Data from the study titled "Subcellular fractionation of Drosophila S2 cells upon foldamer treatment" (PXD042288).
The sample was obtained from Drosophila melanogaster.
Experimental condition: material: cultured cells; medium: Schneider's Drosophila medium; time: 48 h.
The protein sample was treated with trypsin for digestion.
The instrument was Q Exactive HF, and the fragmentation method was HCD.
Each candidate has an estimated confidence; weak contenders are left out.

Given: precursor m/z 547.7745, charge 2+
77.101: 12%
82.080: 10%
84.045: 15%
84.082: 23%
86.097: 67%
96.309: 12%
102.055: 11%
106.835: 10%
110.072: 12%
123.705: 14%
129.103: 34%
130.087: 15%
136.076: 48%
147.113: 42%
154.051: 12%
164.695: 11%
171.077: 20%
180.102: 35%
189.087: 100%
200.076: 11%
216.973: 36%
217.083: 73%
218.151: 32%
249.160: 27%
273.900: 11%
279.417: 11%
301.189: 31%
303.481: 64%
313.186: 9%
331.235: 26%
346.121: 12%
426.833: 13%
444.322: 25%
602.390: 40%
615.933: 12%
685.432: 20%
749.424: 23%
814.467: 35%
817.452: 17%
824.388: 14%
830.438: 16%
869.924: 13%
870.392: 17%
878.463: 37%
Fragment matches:
84.045	E-H2O immonium
84.082	K-NH3 immonium
86.097	L/I immonium
102.055	E immonium
129.103	y1-H2O
130.087	y1-NH3
147.113	y1
189.087	a2
217.083	b2
218.151	y2
331.235	y3
444.322	y4
602.390	y6
749.424	y7
814.467	y8-CH4SO
878.463	y8
Matches:
1. SEEM[+15.9949]SALLAK	99%
Mods: oxidation on M4
Chemical formula: C45H79N11O18S
Calculated monoisotopic mass: 1093.5325 Da
Matched intensity: 53%
Bond coverage: 7 of 9
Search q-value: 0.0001